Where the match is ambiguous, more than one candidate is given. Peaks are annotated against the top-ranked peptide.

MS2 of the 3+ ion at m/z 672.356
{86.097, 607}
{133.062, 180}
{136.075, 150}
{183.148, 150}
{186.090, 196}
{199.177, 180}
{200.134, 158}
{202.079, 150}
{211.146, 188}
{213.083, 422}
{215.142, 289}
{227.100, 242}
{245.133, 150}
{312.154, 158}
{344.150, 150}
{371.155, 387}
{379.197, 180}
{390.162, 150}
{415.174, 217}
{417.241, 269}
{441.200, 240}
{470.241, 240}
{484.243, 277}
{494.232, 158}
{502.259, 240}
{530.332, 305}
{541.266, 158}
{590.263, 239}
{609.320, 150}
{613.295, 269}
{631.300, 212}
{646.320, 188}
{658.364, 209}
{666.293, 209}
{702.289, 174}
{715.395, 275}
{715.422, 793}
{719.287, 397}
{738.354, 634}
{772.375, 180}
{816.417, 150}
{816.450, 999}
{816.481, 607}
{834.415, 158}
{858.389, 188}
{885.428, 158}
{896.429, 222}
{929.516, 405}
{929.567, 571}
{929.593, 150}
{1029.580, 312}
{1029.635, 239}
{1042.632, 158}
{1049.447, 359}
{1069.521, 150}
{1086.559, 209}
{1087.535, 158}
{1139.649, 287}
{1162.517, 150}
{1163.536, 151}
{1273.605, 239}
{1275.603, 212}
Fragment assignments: y3+ 417.241, y4+ 530.332, y6+ 715.422, y7+ 816.450, y9+ 1042.632, b5+ 502.259, b6+ 631.300, b11+ 1086.559, b2-H2O+ 213.083, b4-H2O+ 371.155, b5-H2O+ 484.243, b6-H2O+ 613.295, b9-H2O+ 858.389, immonium L/I 86.097
Rank 1: ETSALEASSPLLTGQILER 90%
Modifications: none
Formula: C86H147N23O32
Calculated monoisotopic mass: 2014.0582 Da
Share of listed intensity explained: 33%
Cleavages seen: 8 of 18
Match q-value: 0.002
Neutral mass: 2014.046 Da

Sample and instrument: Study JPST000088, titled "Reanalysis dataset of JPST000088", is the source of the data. This one is from Homo sapiens. For digestion, trypsin was used. Instrument for these spectra: TripleTOF 5600.